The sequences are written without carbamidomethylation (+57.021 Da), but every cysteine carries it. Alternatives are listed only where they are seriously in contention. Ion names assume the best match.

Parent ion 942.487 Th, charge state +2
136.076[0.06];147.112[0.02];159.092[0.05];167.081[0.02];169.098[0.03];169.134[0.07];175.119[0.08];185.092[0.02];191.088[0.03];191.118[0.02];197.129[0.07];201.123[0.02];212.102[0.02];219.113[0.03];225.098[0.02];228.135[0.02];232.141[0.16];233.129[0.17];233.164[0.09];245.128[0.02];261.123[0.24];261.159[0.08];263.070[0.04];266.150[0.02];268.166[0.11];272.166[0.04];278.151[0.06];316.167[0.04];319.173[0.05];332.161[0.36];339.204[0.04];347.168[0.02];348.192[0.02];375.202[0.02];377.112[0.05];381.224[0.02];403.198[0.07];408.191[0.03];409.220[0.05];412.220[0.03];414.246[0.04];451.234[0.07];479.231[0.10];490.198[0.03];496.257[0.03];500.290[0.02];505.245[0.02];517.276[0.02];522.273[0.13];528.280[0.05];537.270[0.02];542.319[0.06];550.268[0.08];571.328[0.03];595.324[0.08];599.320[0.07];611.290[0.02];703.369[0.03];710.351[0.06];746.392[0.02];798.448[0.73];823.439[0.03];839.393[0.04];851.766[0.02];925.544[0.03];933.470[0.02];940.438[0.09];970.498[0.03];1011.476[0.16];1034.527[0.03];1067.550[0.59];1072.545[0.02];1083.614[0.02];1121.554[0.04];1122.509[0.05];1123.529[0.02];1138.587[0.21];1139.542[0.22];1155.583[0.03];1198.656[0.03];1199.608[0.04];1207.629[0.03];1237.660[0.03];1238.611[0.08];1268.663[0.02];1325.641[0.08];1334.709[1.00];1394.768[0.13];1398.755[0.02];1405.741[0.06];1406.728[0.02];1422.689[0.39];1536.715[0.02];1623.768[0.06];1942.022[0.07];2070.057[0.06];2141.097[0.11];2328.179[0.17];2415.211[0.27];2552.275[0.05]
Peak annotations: 175.119 = y1 +R, 232.141 = y2 +G, 347.168 = y3 +D, 517.276 = y5 +AV, 798.448 = y8 +PAL, 970.498 = y10 +GD, 1067.550 = y11 +P, 1138.587 = y12 +A, 1237.660 = y13 +V, 1334.709 = y14 +P, 1405.741 = y15 +A, 219.113 = b2 +FA, 316.167 = b3 +P, 479.231 = b4 +Y, 550.268 = b5 +A, 746.392 = b7 +PV, 1121.554 = y12-NH3, 191.118 = a2, 451.234 = a4, 522.273 = a5, 268.166 = APV internal, 332.161 = APY internal, 339.204 = APVA internal, 403.198 = APYA internal, 528.280 = PYAPV internal, 537.270 = PVAPGD internal, 599.320 = PYAPVA internal, 136.076 = immonium Y
Best candidate: FAPYAPVAPGDPALAVDGR, probability 0.99
Modifications: none; Monoisotopic mass: 1882.9577 Da; Bonds covered: 13 of 18; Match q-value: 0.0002; Protein: Acyl-CoA synthetase (SRIMR7_25025, A0ABY3ZAE4); Residues: 152-170; Taxon: Streptomyces rimosus; Neutral mass: 1882.959 Da

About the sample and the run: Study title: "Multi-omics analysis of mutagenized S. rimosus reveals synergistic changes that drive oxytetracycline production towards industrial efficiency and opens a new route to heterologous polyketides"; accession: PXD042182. The sample material stems from Streptomyces rimosus subsp. rimosus. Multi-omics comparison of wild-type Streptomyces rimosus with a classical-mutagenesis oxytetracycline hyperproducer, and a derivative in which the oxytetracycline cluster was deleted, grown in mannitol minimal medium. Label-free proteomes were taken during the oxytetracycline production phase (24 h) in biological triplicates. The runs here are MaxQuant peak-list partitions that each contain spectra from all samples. Digested with trypsin. Spectrometer: Q Exactive HF. The peak lists were processed by MaxQuant, which moves fragments of known charge to their 1+ m/z.